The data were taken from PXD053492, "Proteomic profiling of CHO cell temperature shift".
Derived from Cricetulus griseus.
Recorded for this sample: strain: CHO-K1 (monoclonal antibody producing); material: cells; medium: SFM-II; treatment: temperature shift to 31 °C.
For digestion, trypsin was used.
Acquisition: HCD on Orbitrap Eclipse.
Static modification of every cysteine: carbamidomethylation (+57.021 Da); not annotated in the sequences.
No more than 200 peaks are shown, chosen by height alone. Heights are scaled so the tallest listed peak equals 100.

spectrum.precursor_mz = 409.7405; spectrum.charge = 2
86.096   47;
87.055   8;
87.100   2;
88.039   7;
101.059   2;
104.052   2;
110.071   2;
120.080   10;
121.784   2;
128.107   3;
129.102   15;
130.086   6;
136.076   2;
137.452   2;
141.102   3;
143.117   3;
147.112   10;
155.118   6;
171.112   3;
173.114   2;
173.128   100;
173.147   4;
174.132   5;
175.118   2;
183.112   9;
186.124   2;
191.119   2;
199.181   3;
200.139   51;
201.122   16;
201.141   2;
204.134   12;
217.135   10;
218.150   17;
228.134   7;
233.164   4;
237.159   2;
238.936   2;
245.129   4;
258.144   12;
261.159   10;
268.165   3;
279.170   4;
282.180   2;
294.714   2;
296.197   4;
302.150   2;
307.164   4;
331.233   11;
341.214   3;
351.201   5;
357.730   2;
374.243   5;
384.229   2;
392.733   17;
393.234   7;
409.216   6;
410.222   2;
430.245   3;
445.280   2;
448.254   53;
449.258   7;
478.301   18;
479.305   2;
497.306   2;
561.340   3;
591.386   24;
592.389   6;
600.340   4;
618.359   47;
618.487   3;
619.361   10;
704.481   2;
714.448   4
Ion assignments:
147.112,y1
204.134,y2
351.201,y3
448.254,y4
561.340,y5
618.359,y6
201.122,b2
258.144,b3
129.102,y1-H2O
130.086,y1-NH3
186.124,y2-H2O
430.245,y4-H2O
183.112,b2-H2O
173.128,a2
143.117,LG-CO internal
171.112,LG internal
217.135,PF-CO internal
245.129,PF internal
268.165,GLP internal
302.150,PFG internal
86.096,Imm-L/I
120.080,Imm-F
87.100,Imm-L/I iso1
174.132,a2 iso1
449.258,y4 iso1
619.361,y6 iso1
Peptide candidates:
1) SLGLPFGK: 99%
Monoisotopic mass: 817.4698 Da
Error: -4.1 ppm
Explained intensity: 59%
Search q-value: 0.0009
Precursor neutral mass: 817.466 Da
Peptide ends: one end was not made by the enzyme
Order not fixed by the main ion series: S1-L2